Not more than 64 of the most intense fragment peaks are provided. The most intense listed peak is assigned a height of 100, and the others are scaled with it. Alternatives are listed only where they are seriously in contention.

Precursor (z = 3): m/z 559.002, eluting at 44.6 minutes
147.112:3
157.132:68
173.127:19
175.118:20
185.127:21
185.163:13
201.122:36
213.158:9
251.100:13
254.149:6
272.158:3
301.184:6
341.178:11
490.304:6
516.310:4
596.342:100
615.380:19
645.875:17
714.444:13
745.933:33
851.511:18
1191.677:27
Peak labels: 157.13 -> a2; 173.13 -> int(IS-CO); 175.12 -> y1; 185.13 -> b2; 185.16 -> int(LV-CO); 201.12 -> int(IS); 213.16 -> int(LV); 254.15 -> b3-H2O; 272.16 -> b3; 341.18 -> int(PDK); 490.30 -> y8(2+); 516.31 -> y4; 596.34 -> y10(2+); 615.38 -> y5; 645.88 -> y11(2+); 714.44 -> y6; 745.93 -> y13(2+); 851.51 -> y7; 1191.68 -> y10
Best match: AISLVPDKHVVVLER (confidence 99%)
Formula: C76H131N21O21
Calculated monoisotopic mass: 1673.9828 Da
Cleavages seen: 10 of 14
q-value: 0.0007
Stretches of unproven order: A1-I2, P6-D7, V12-E14

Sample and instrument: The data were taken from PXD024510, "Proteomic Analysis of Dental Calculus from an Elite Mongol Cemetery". Recorded for this sample: organism: Homo sapiens; material: dental calculus (archaeological); extract: SP3 protein extraction, trypsin digest. The protein sample was treated with trypsin for digestion. Measured on Q Exactive.